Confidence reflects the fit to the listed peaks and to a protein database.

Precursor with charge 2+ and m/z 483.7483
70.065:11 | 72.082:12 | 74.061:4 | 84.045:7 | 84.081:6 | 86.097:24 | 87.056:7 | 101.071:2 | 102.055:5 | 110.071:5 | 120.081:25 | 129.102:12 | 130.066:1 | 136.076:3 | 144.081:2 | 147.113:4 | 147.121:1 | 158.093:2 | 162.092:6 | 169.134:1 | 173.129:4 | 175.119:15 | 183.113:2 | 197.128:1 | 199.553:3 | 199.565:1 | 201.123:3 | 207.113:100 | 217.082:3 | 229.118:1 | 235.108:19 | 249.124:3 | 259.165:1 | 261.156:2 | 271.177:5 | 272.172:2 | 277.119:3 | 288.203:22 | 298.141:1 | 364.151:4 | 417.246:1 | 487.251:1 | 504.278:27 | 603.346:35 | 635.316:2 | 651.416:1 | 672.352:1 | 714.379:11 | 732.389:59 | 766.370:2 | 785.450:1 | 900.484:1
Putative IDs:
  SFEVSELR 0.99
Precursor mass error: +0.2 ppm | Intensity explained: 81% | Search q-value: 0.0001
What each peak is:
- 72.082: imm(V)
- 84.045: imm(E-H2O)
- 86.097: imm(L/I)
- 102.055: imm(E)
- 120.081: imm(F)
- 158.093: y1-NH3+
- 175.119: y1+
- 201.123: internal EV-CO
- 207.113: a2+
- 217.082: internal SE
- 229.118: internal EV
- 235.108: b2+
- 249.124: internal FE-CO
- 271.177: y2-NH3+
- 277.119: internal FE
- 288.203: y2+
- 364.151: b3+
- 417.246: y3+
- 487.251: y4-NH3+
- 504.278: y4+
- 603.346: y5+
- 714.379: y6-H2O+
- 732.389: y6+

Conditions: The sample was obtained from Schistosoma mansoni. Experimental condition: material: esophageal fragment; time: adult, 45 days after mouse infection. Protease used: trypsin.